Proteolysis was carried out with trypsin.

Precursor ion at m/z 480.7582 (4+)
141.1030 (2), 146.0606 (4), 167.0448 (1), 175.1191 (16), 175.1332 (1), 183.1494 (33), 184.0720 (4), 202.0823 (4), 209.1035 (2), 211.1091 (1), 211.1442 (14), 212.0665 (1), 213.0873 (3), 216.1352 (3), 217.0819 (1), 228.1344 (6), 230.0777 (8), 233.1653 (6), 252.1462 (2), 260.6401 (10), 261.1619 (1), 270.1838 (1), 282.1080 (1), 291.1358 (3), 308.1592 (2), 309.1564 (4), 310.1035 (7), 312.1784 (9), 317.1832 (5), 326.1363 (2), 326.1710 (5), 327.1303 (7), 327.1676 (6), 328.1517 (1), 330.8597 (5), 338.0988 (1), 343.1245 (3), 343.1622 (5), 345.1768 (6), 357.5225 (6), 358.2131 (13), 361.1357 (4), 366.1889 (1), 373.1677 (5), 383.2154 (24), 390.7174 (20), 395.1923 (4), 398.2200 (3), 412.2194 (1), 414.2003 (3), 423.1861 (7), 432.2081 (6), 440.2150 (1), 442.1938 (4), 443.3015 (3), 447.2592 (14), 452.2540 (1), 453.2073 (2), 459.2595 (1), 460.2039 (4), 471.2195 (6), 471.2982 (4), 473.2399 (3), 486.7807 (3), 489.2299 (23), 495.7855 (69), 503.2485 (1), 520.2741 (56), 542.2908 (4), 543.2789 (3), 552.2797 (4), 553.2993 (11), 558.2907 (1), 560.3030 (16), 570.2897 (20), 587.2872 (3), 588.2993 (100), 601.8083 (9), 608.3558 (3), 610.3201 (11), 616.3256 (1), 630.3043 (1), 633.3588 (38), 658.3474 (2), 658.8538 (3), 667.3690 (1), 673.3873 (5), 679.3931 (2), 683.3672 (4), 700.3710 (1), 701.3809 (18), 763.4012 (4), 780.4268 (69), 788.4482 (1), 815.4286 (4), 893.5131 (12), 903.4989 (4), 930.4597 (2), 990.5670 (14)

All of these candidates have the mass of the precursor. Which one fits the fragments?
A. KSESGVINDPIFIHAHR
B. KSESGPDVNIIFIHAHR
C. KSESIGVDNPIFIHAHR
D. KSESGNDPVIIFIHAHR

A, sequence KSESGVINDPIFIHAHR. Series b and y, matched ions: 24 for A, 15 for B, 20 for C and 15 for D.

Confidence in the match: confident
Annotation: 175.1191: y1 | 183.1494: int. PI-CO | 202.0823: int. ND-CO | 209.1035: int. HA | 211.1442: int. PI | 213.0873: int. DP | 216.1352: b2 | 217.0819: int. SE | 228.1344: int. IN | 230.0777: int. ND | 233.1653: int. IF-CO | 260.6401: y4 2+ | 261.1619: int. IF | 270.1838: int. GVI | 312.1784: y2 | 317.1832: y5 2+ | 326.1710: int. DPI | 327.1303: int. NDP | 327.1676: b3-H2O | 328.1517: b3-NH3 | 330.8597: y8 3+ | 343.1622: int. IND | 345.1768: b3 | 358.2131: int. PIF | 361.1357: int. SESG | 366.1889: y3-NH3 | 383.2154: y3 | 390.7174: y6 2+ | 398.2200: int. FIH | 414.2003: b4-H2O | 432.2081: b4 | 440.2150: int. INDP | 447.2592: y7 2+ | 471.2195: b5-H2O | 471.2982: int. PIFI | 473.2399: int. DPIF | 489.2299: b5 | 495.7855: y8 2+ | 503.2485: y4-NH3 | 520.2741: y4 | 553.2993: y9 2+ | 560.3030: a6 | 570.2897: b6-H2O | 588.2993: b6 | 601.8083: y10-NH3 2+ | 608.3558: int. PIFIH | 610.3201: y10 2+ | 633.3588: y5 | 658.3474: y11-NH3 2+ | 673.3873: a7 | 679.3931: int. PIFIHA | 683.3672: b7-H2O | 701.3809: b7 | 763.4012: y6-NH3 | 780.4268: y6 | 815.4286: b8 | 893.5131: y7 | 930.4597: b9 | 990.5670: y8